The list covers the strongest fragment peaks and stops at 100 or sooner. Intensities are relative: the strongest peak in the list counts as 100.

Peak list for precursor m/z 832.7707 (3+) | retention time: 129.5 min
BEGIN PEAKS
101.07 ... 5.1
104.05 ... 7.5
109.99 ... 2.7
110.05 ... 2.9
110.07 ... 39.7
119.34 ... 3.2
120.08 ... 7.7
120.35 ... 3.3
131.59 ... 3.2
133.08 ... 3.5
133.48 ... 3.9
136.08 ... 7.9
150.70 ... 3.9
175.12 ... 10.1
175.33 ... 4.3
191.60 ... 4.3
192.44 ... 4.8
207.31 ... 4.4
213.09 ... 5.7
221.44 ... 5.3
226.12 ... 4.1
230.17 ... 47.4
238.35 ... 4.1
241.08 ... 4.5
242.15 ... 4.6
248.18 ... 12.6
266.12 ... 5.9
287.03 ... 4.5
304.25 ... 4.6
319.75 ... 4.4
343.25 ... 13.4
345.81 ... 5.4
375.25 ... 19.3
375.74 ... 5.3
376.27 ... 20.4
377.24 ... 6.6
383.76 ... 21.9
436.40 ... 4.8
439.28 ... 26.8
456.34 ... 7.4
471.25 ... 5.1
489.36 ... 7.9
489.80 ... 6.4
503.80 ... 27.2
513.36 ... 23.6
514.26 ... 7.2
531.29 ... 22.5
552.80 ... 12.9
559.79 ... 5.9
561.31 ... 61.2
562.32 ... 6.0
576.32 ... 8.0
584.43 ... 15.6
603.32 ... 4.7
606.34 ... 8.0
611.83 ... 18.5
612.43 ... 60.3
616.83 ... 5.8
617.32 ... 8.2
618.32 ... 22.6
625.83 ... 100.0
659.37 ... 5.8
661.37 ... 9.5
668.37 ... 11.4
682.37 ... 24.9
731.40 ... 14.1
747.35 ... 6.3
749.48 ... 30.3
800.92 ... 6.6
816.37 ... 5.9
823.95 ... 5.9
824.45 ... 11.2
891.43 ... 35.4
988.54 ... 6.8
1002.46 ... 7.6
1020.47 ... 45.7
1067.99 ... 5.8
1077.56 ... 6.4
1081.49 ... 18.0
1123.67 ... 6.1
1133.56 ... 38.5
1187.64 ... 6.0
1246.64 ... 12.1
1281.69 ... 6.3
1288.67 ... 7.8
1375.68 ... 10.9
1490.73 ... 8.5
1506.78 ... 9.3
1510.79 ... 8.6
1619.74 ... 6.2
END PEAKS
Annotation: y1 (175.12), y5 (531.29), y6 (618.32), y7 (731.40), y8 (891.43), y9 (1020.47), y10 (1133.56), y11 (1246.64), y12 (1375.68), y14 (1619.74), b1 (343.25), b2 (456.34), b3 (513.36), b4 (612.43), b5 (749.48), b5++ (375.25), b6++ (439.28), b7++ (503.80), b8++ (561.31), b9++ (625.83), b10++ (682.37), y5-NH3 (514.26), y9-H2O (1002.46), b8-NH3++ (552.80), b9-H2O++ (616.83), b9-NH3++ (617.32), a4 (584.43), internal-HQ (266.12), Imm-Q (101.07), Imm-H (110.07), intact tag (230.17)
Assignment: [TMT6plex]-IIGVHQEDELLEC[Carbamidomethyl]LSPATSR, 99%
Mods: a TMT 6/10/11-plex tag on the N-terminus and carbamidomethylation on C13 | Molecular formula: C104[13C]4H179N28[15N]O36S | Theoretical neutral mass: 2495.2893 Da | Cleavages seen: 16 of 19 | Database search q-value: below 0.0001 | Organism: Felis catus | Neutral mass: 2495.290 Da | Residues whose order the peaks leave open: P16-S19

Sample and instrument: Source species: Felis catus. Sample conditions: material: kidney medulla. Digestion protease: trypsin. The experiment used Orbitrap Fusion Lumos as its mass spectrometer.